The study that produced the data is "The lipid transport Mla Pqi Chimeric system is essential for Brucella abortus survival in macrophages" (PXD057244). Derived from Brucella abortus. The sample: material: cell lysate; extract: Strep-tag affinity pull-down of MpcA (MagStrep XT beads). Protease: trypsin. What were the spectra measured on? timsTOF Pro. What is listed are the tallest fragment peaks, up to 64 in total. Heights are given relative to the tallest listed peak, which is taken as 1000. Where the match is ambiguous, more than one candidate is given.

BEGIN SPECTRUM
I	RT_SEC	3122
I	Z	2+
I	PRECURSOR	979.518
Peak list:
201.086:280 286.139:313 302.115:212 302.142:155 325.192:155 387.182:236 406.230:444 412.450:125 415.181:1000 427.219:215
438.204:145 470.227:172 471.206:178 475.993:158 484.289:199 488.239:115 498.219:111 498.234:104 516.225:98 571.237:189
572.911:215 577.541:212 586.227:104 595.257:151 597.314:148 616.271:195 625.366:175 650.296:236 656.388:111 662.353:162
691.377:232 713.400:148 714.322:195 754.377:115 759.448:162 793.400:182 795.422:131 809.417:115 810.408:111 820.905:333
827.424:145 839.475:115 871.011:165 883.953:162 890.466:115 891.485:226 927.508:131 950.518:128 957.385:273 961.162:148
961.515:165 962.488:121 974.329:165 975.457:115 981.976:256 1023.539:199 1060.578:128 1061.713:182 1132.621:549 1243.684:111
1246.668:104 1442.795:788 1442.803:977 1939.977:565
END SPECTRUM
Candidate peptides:
  DVAETPTLAVAAQWVTSAK [0.99]
Mods: none; Bonds covered: 10 of 18; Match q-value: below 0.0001; Species: Brucella abortus; Precursor neutral mass: 1957.021 Da
Peak annotations: 406.230 y4, 691.377 y6, 890.466 y8, 961.515 y9, 1060.578 y10, 1442.803 y14, 286.139 b3, 415.181 b4, 516.225 b5, 714.322 b7, 827.424 b8, 713.400 y14-17^2+, 498.219 b5-18, 809.417 b8-18